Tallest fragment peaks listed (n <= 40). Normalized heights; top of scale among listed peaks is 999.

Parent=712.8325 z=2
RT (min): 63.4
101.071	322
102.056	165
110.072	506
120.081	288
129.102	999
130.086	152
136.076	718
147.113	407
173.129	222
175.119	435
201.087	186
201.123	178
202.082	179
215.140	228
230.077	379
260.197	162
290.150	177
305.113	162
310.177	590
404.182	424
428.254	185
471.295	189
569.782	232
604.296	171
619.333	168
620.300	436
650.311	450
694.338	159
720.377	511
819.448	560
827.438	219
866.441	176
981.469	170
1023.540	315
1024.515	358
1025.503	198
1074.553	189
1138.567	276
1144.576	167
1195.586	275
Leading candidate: NDGDGFVTTEELK
Confidence: secure
Modifications: none | Elemental formula: C60H93N15O25 | Calculated monoisotopic mass: 1423.6467 Da | Mass error: +2.6 ppm | Backbone bonds with an ion: 8 of 12 | Neutral mass: 1423.650 Da
Marked peaks:
101.071	322 (?)
102.056	165 (imm E)
110.072	506 (?)
120.081	288 (imm F)
129.102	999 (y1-H2O)
130.086	152 (y1-NH3)
136.076	718 (?)
147.113	407 (y1)
173.129	222 (?)
175.119	435 (?)
201.087	186 (?)
201.123	178 (?)
202.082	179 (a2)
215.140	228 (?)
230.077	379 (b2)
260.197	162 (y2)
290.150	177 (?)
305.113	162 (?)
310.177	590 (?)
404.182	424 (?)
428.254	185 (?)
471.295	189 (?)
569.782	232 (y10++)
604.296	171 (?)
619.333	168 (y5)
620.300	436 (?)
650.311	450 (?)
694.338	159 (?)
720.377	511 (y6)
819.448	560 (y7)
827.438	219 (?)
866.441	176 (?)
981.469	170 (?)
1023.540	315 (y9)
1024.515	358 (?)
1025.503	198 (?)
1074.553	189 (?)
1138.567	276 (y10)
1144.576	167 (?)
1195.586	275 (y11)

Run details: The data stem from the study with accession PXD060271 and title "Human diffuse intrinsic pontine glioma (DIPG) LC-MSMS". This one is from Homo sapiens. Sample details: material: cells; extract: anti-Flag immunoprecipitation. Enzymatic digestion was performed using trypsin. Precursors were fragmented using HCD; instrument: Q Exactive HF.